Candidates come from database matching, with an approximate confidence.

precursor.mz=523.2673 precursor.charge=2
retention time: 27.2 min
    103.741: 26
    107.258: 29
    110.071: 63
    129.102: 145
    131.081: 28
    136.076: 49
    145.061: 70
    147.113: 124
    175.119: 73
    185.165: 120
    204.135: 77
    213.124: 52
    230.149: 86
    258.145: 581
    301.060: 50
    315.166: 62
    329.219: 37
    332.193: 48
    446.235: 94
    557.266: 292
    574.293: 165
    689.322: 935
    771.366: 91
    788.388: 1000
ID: SGIVDQNQGK
Confidence in the match: 0.99
Modified residues: none | Molecular formula: C42H72N14O17 | Precursor error: +0.1 ppm | Cleavages seen: 8 of 9
Ions assigned: 147.113 y1, 204.135 y2, 332.193 y3, 446.235 y4, 574.293 y5, 689.322 y6, 788.388 y7, 145.061 b2, 258.145 b3, 129.102 y1-H2O, 315.166 y3-NH3, 557.266 y5-NH3, 771.366 y7-NH3, 230.149 a3

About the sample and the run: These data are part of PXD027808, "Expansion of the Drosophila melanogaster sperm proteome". This sample is of Drosophila melanogaster origin. Recorded for this sample: strain: w1118; material: sperm from seminal vesicles; time: 7 days old; medium: cornmeal medium. The protease used was trypsin. Data acquired on Q Exactive.